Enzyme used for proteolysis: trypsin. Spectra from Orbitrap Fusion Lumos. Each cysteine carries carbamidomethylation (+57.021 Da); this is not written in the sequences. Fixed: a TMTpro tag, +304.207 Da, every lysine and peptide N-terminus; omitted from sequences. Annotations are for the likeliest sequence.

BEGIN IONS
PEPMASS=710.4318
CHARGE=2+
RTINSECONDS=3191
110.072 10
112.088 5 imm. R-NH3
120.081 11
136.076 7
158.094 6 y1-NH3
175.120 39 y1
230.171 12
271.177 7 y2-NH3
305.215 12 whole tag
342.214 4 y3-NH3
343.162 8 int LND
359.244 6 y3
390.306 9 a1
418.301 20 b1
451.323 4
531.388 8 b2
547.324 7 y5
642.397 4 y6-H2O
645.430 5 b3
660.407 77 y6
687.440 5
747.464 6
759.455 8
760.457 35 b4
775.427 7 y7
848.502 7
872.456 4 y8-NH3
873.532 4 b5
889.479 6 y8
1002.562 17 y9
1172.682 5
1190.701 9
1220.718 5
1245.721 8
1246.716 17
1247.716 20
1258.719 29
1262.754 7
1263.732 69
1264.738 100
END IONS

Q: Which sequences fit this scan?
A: LLNDISTALR
Certainty: 0.99
Other candidates: n/a